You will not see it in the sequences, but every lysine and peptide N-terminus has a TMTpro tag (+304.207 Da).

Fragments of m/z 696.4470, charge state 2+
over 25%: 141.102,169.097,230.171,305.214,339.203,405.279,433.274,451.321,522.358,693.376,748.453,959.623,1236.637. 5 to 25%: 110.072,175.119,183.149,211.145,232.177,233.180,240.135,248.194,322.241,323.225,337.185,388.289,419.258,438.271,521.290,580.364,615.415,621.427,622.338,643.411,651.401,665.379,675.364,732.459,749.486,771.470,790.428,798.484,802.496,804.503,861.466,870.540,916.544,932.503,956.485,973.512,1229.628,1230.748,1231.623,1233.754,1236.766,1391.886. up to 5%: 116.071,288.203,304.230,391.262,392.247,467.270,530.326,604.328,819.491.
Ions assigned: y(1) 451.321; y(2) 522.358; y(3) 621.427; y(4) 749.486; y(6) 959.623; b(1) 433.274; b(2) 530.326; b(3) 643.411; b(4) 771.470; b(5) 870.540; y(4)-NH3 732.459; a(1) 405.279; a(3) 615.415; prec 1391.886; int(PLQ) 339.203; int(PLQV) 438.271; intact tag 305.214
Possible sequences:
  QPLQVAK (confidence 99%)
Modifications: only the fixed ones
Formula: C51[13C]14H112N12[15N]4O16
Matched intensity: 41%
Backbone bonds with an ion: 6 of 6
Neutral mass: 1390.879 Da

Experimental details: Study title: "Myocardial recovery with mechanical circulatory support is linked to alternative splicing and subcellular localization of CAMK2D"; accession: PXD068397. Organism of origin: Homo sapiens. Digestion: trypsin. The instrument in this experiment was Q Exactive HF-X. Charge deconvolution was applied to those fragments whose charge was readable.